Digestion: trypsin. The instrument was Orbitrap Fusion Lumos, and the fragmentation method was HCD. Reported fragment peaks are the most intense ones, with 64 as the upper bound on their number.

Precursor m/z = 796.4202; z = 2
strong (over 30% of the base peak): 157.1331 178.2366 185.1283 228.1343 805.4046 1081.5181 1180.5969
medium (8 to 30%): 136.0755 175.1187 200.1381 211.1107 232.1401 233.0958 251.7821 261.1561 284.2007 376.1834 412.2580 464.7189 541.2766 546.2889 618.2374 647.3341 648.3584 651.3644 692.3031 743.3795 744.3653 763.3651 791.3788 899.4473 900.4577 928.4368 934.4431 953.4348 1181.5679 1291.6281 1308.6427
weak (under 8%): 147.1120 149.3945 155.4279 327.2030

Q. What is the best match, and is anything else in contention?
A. AIVQVFEGTTGIDNK
Conf.: 0.99
Also possible: none close

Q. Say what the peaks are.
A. 147.11 -> y1 +K, 261.16 -> y2 +N, 376.18 -> y3 +D, 546.29 -> y5 +GI, 647.33 -> y6 +T, 805.40 -> y8 +GT, 934.44 -> y9 +E, 1081.52 -> y10 +F, 1180.60 -> y11 +V, 1308.64 -> y12 +Q, 185.13 -> b2 +AI, 284.20 -> b3 +V, 412.26 -> b4 +Q, 1291.63 -> y12-NH3, 157.13 -> a2, 200.14 -> int(VQ-CO), 228.13 -> int(VQ), 327.20 -> int(VQV)

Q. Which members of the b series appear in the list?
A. b2, b3 and b4.

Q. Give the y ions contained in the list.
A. y1, y2, y3, y5, y6, y8, y9, y10, y11 and y12.